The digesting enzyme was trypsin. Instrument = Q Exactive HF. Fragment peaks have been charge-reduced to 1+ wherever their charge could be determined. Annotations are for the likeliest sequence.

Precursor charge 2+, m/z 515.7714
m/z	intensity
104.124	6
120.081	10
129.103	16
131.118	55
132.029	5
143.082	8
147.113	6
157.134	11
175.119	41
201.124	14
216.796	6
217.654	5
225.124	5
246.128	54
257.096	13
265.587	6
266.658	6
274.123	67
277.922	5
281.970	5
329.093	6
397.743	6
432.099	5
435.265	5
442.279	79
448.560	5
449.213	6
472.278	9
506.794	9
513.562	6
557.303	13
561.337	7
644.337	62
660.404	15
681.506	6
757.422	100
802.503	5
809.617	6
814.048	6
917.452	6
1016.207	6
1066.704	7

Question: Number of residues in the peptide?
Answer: 9 amino acid residues.

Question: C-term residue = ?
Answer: Arginine, symbol R.

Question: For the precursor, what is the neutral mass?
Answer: Take the m/z, subtract 1.00728, multiply what remains by 2, and you get 1029.528 Da.

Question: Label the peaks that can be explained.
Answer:
y1	175.12
LS internal	201.12
a2	246.13
b2	274.12
y4	442.28
y5	557.30
y6	644.34
y7	757.42
y8	917.45

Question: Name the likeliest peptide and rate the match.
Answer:
  LC[Carbamidomethyl]LSDGPLR 0.99

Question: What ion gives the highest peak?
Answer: mz=757.422; ion=y7; description=the last 7 residues (LSDGPLR), charge 1+

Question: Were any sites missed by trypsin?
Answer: No, none.

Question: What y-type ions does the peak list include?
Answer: y1, y4, y5, y6, y7 and y8.